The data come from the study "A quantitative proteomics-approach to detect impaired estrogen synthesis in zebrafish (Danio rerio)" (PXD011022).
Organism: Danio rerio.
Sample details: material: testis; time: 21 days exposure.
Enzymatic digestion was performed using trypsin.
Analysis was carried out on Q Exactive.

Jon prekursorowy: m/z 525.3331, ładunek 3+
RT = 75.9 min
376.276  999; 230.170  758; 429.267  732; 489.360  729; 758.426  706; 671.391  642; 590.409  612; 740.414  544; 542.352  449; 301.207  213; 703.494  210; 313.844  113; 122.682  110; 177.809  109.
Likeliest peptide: [TMT6plex]-AQLESIITLK[TMT6plex] 0.99
Elemental formula: C66[13C]8H130N14[15N]2O20 | Theoretical neutral mass: 1572.9856 Da | Precursor mass error: -5.2 ppm | Matched intensity: 95% | Bond coverage: 9 of 9 | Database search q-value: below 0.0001 | Source protein: Axonemal dynein light intermediate polypeptide 1 (dnali1, F1Q6H8) | Residues: 245-254 | Organism: Danio rerio | Order not fixed by the main ion series: none
Fragment ions: 376.28 y1, 489.36 y2, 590.41 y3, 703.49 y4, 301.21 b1, 429.27 b2, 542.35 b3, 671.39 b4, 758.43 b5, 740.41 b5-H2O, 230.17 cleaved tag